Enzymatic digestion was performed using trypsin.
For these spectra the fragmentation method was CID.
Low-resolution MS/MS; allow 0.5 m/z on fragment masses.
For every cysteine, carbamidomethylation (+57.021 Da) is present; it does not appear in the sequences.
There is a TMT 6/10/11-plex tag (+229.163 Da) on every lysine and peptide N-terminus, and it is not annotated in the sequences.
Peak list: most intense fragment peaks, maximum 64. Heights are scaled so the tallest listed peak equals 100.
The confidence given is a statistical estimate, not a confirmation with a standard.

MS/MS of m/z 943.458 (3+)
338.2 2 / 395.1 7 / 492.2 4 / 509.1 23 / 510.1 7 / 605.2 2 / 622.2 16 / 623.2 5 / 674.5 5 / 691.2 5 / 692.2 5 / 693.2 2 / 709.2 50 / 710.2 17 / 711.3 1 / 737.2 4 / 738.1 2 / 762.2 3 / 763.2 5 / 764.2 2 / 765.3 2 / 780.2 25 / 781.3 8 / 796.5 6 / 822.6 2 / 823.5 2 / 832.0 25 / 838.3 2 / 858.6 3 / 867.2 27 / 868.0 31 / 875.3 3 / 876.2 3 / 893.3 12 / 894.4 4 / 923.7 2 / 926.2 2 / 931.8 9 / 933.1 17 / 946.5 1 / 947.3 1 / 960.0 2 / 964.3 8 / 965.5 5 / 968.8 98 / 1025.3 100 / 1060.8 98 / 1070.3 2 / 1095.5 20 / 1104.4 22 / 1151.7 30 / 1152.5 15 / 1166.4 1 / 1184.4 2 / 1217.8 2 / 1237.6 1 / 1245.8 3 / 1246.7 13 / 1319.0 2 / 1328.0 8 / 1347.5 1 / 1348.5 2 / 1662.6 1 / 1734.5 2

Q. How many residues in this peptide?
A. It has 24 residues.

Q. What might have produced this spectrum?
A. GFGFVTMTNYDEAAMAIASLNGYR
Chance of being right: 99%
Runners-up: none

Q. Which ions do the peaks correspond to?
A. 1025.3 b17²⁺; 968.8 b16²⁺; 1060.8 b18²⁺; 709.2 y6; 1151.7 b20-H2O²⁺; 867.2 b14²⁺; 780.2 y7; 832.0 b13²⁺; 509.1 y4; 1104.4 b19²⁺; 1095.5 y10; 933.1 b15²⁺; 710.2 y6+i; 622.2 y5; 893.3 y8; 964.3 y9; 781.3 y7+i; 395.1 y3; 510.1 y4+i; 796.5 b12²⁺; 965.5 y9+i; 763.2 y7-NH3; 691.2 y6-H2O; 623.2 y5+i; 737.2 b5; 894.4 y8+i; 492.2 y4-NH3; 762.2 y7-H2O; 875.3 y8-H2O; 338.2 y2; 605.2 y5-NH3; 738.1 b5+i; 764.2 y7-NH3+i; 1070.3 b8; 1184.4 b9; 1347.5 b10; 1662.6 b13; 1237.6 y12

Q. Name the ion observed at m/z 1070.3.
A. The peak at m/z 1070.3 is b8: the first 8 residues (GFGFVTMT), charge 1+.

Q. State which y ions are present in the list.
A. y2, y3, y4, y5, y6, y7, y8, y9, y10 and y12.

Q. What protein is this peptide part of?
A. ELAV-like protein 4 (Elavl4, Q61701), residues 344 to 367; the same sequence is also encoded elsewhere (other genes: 2).

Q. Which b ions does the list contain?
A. b5, b8, b9, b10, b12, b13, b14, b15, b16, b17, b18 and b19.